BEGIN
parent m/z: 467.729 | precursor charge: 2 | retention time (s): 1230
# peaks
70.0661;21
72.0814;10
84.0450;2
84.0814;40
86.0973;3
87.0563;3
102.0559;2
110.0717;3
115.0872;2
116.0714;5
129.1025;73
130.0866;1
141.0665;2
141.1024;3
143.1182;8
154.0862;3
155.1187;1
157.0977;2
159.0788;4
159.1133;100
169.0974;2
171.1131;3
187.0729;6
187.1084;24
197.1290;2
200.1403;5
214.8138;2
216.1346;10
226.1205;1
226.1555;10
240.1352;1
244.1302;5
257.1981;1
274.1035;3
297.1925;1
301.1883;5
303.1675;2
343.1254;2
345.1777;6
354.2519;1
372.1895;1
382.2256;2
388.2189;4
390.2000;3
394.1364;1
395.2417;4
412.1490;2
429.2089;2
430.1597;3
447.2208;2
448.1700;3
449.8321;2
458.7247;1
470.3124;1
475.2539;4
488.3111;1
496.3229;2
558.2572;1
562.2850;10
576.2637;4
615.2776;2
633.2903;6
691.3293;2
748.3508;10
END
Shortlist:
  SVGESSSKGP (confidence 99%)
Mods: none; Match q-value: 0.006; Taxon: Homo sapiens; Measured neutral mass: 933.443 Da; Stretches of unproven order: S1-V2, K8-G9
Explained peaks:
159.1133 → a2
129.1025 → internal VG-CO
84.0814 → imm K-NH3
187.1084 → b2
70.0661 → imm P
562.2850 → y6
72.0814 → imm V
216.1346 → a3
748.3508 → y8
187.0729 → internal GE
244.1302 → b3
116.0714 → y1
301.1883 → y3
159.0788 → internal GE-CO
388.2189 → y4
475.2539 → y5
274.1035 → internal GES
390.2000 → internal SSSK
303.1675 → internal SSK
691.3293 → y7
84.0450 → imm E-H2O
157.0977 → internal VG
169.0974 → b2-H2O
102.0559 → imm E
458.7247 → parent-H2O++
226.1205 → b3-H2O

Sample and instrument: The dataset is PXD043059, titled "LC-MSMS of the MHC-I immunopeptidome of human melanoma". Source species: Homo sapiens. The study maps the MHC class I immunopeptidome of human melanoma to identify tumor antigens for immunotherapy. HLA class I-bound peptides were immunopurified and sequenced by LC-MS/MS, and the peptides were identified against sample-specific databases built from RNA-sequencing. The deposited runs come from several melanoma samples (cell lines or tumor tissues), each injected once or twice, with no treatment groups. Conditions of this sample: extract: MHC class I immunoprecipitated peptides. These peptides were analyzed without prior protease digestion. Mass spectrometer used: orbitrap.